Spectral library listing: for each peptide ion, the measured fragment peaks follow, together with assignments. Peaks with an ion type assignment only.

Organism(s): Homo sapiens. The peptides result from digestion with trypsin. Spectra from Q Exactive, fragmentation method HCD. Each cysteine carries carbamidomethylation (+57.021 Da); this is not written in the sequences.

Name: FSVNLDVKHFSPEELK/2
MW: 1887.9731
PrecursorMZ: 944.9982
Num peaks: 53
129.103 27 y1-H2O
130.087 12 y1-NH3
147.113 21 y1
200.140 9 int(NL-CO)
207.114 23 a2
214.120 17 int(VN)
217.098 19 b2-H2O
227.104 15 int(PE)
228.135 21 int(NL)
235.109 39 b2
260.198 42 y2
285.135 9 int(HF)
301.152 17 int(SVN)
316.167 38 b3-H2O
334.177 9 b3
343.163 18 int(NLD)
356.147 33 int(PEE)
371.231 22 y3-H2O
389.241 17 y3
431.193 9 b4-NH3
442.232 20 int(VNLD)
443.178 13 int(SPEE)
448.221 29 b4
469.232 17 int(PEEL)
533.312 11 a5
561.306 14 b5
615.338 94 y5
658.324 10 b6-H2O
676.333 23 b6
684.359 9 y6-H2O
702.369 100 y6
775.402 10 b7
778.412 23 y13++
815.401 15 b14++
827.946 18 y14++
849.438 59 y7
871.464 17 y15++
935.992 21 prec-H2O++
936.489 33 prec-NH3++
968.486 16 y8-H2O
986.498 97 y8
1022.546 51 b9-H2O
1040.561 11 b9
1114.594 51 y9
1187.625 33 b10
1213.663 38 y10
1256.648 9 b11-H2O
1257.643 10 b11-NH3
1274.658 32 b11
1328.690 44 y11
1441.772 16 y12
1555.820 19 y13
1629.800 13 b14
Estimated confidence: 99%

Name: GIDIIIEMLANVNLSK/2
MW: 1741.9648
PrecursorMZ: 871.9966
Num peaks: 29
129.103 23 y1-H2O
130.087 4 y1-NH3
143.119 11 a2
147.113 9 y1
171.114 32 b2
173.130 7 int(LS-CO)
199.181 9 int(II-CO)
201.125 45 int(LS)
215.141 8 int(IE-CO)
216.135 6 y2-H2O
227.176 11 int(II)
229.120 10 int(ID)
234.146 29 y2
243.134 9 int(IE)
286.140 100 b3
342.205 23 int(IDI)
347.230 9 y3
356.221 6 int(IIE)
371.231 49 a4
399.226 78 b4
461.275 43 y4
512.309 27 b5
674.381 36 y6
745.421 35 y7
858.505 32 y8
989.542 28 y9
1118.592 37 y10
1231.664 55 y11
1344.776 23 y12
Estimated confidence: 99%

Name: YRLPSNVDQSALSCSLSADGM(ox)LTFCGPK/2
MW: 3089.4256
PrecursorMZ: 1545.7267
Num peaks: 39
226.156 2 y2-H2O
244.167 6 y2
301.188 13 y3
303.147 4 b2-NH3
320.173 4 b2
433.258 3 b3
461.219 19 y4
608.288 12 y5
709.337 9 y6
731.388 3 b6
802.459 2 a7
822.415 5 y7
830.452 2 b7
945.481 35 b8
962.479 19 y9-CH4SO
1026.479 16 y9
1073.538 4 b9
1141.513 2 y10
1160.564 2 b10
1231.611 4 b11
1235.582 4 y12-CH4SO
1299.581 3 y12
1316.701 3 a12
1344.692 7 b12
1431.741 3 b13
1435.690 2 y14-CH4SO
1513.732 35 prec-CH4SO++
1514.230 100 prec-CH4SO++ isotope
1537.218 7 prec-NH3++
1591.747 2 b14
1682.757 2 y16-CH4SO
1683.755 3 y16-CH4SO isotope
1746.763 2 y16
1791.881 5 b16
1949.930 2 b18
2064.983 17 b19
2081.958 2 y20-CH4SO
2082.955 4 y20-CH4SO isotope
2145.953 2 y20
Estimated confidence: 99%

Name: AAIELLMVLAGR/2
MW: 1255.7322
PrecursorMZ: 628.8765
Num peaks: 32
143.082 8 b2
157.134 4 int(AI-CO)
158.093 4 y1-NH3
175.120 26 y1
185.129 8 int(AI)
199.181 7 int(LL-CO)
215.140 18 int(IE-CO)
227.177 4 int(LL)
231.117 3 int(MV)
232.142 12 y2
243.135 30 int(IE)
245.132 4 int(LM)
256.167 21 b3
286.152 3 y3-NH3
296.161 6 int(AIE-H2O)
303.179 23 y3
314.173 15 int(AIE)
356.218 11 int(IEL)
357.216 11 a4
367.198 4 b4-H2O
385.209 31 b4
416.264 31 y4
427.257 9 int(AIEL)
470.300 8 a5
498.295 15 b5
515.332 40 y5
611.383 3 b6
646.372 100 y6
759.457 76 y7
872.543 58 y8
1001.585 50 y9
1114.670 7 y10
Estimated confidence: 99%